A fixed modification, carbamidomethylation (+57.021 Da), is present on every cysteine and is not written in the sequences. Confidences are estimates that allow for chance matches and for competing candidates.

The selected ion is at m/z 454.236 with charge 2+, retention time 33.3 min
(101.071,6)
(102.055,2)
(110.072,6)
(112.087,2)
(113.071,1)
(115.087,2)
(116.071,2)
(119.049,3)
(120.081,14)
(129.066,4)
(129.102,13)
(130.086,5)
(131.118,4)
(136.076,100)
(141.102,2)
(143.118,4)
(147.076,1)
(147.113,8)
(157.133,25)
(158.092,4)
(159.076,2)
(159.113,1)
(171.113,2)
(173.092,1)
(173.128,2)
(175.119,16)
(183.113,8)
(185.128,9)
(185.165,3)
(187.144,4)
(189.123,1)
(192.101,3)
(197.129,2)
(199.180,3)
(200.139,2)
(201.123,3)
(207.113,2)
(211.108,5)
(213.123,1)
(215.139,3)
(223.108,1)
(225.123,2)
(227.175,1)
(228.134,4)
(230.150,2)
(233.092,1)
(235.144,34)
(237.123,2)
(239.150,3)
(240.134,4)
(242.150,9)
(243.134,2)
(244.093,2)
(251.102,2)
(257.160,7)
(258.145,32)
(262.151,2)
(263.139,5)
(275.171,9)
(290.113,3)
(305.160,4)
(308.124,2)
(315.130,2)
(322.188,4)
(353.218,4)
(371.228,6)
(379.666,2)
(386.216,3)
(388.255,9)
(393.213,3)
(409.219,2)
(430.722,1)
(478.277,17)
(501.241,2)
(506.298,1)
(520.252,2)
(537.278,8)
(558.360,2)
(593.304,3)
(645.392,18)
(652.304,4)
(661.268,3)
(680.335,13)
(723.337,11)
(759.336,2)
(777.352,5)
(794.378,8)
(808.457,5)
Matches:
1. LNSDGVFR | 99%
Elemental formula: C39H62N12O13
Intensity explained: 18%
Bonds covered: 6 of 7
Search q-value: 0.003
Taxon: Synechococcus elongatus
Stretches of unproven order: G5-V6
Assignments: y1 +R at 175.119 | y2 +F at 322.188 | y4 +GV at 478.277 | y5 +D at 593.304 | y6 +S at 680.335 | y7 +N at 794.378 | b2 +LN at 228.134 | y1-NH3 at 158.092 | y2-NH3 at 305.160 | y7-NH3 at 777.352 | b2-NH3 at 211.108 | a2 at 200.139 | imm(R-NH3) at 112.087 | imm(F) at 120.081

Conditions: In terms of species, the sample is from Synechococcus elongatus PCC 7942 = FACHB-805. The sample: strain: PCC 7942; material: isolated thylakoid membranes; genotype: wild type; medium: BG11; treatment: growth light (40 µmol photons m-2 s-1); time: 14 days. Cleavage enzyme: trypsin. Analysis was carried out on Q Exactive.